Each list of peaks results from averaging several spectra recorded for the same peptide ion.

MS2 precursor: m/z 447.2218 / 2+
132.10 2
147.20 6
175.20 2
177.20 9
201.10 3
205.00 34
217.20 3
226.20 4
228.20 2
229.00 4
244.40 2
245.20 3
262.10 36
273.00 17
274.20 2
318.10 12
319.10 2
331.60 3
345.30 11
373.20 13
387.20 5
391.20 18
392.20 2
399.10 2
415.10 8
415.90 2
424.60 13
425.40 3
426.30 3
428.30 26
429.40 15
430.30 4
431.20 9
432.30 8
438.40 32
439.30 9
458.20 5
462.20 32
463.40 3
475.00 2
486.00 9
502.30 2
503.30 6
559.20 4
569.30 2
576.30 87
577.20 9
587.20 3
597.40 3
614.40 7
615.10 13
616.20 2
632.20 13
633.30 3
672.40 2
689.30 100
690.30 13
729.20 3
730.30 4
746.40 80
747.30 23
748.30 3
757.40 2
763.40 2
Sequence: FGLNAEDK (confident)
PTMs: none
Monoisotopic mass: 892.4290 Da
Source protein: Probable coatomer subunit gamma (sec21, P87140)
Taxon: Schizosaccharomyces pombe
Order not fixed by the main ion series: none
Annotation: y_6+ = 689.30 | y_5+ = 576.30 | y_7+ = 746.40 | y_2+ = 262.10 | b_2+ = 205.00 | p-H2O++ = 438.40 | y_4+ = 462.20 | y_3+ = 391.20 | y_6+ isotope = 690.30 | y_3-H2O+ = 373.20 | b_6+ = 632.20 | b_6-NH3+ = 615.10 | b_3+ = 318.10 | y_6++ = 345.30 | y_5+ isotope = 577.20 | a_2+ = 177.20 | b_4-NH3+ = 415.10 | b_6-H2O+ = 614.40 | b_5+ = 503.30 | y_1+ = 147.20 | y_5-NH3+ = 559.20 | b_7-NH3+ = 730.30 | y_2-NH3+ = 245.20 | b_6+ isotope = 633.30 | y_4+ isotope = 463.40 | b_6-NH3+ isotope = 616.20 | y_3+ isotope = 392.20

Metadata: The sample was obtained from Schizosaccharomyces pombe. These are CID spectra. Fragments were measured at unit resolution, so match them within 0.5 m/z.